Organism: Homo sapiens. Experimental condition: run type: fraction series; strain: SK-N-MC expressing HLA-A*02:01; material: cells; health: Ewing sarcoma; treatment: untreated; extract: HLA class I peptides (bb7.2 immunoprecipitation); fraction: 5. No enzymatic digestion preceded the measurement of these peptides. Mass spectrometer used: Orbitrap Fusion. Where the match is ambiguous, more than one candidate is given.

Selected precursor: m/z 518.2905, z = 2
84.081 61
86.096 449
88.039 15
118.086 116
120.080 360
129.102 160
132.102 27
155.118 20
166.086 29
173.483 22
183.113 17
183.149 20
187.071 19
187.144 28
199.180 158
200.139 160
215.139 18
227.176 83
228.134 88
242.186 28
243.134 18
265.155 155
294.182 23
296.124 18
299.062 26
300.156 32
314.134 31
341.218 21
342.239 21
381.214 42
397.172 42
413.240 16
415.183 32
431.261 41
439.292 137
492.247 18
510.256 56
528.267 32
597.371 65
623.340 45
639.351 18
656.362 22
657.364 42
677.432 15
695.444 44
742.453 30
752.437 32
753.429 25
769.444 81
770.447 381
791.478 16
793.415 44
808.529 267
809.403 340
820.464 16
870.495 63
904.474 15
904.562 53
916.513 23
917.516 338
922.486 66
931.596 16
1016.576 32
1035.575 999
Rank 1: LLGEIESKF - 0.99
Formula: C48H78N10O15
Error: +1.6 ppm
Share of listed intensity explained: 50%
Bonds covered: 7 of 8
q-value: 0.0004
Protein: DNA-directed RNA polymerase II subunit RPB1 (POLR2A, P24928)
Protein's organism: Homo sapiens
Neutral mass: 1034.566 Da
Order not shown by the fragments: G3-E4
Peak assignments: {"84.081": "imm. K-NH3", "86.096": "imm. L/I", "120.080": "imm. F", "166.086": "y1", "199.180": "a2", "227.176": "b2", "294.182": "y2", "300.156": "internal LGE", "381.214": "y3", "413.240": "b4", "492.247": "y4-H2O", "510.256": "y4", "623.340": "y5", "809.403": "y7", "870.495": "b8", "904.474": "y8-H2O", "922.486": "y8", "1035.575": "p"}
Likely co-fragmented peptide: NILKQPPLL/2 at m/z 518.33, with y1 132.102, b2 228.134, b3 341.218, y3 342.239, y4 439.292, b5 597.371, y6 695.444, b7 791.478, y7 808.529, b8 904.562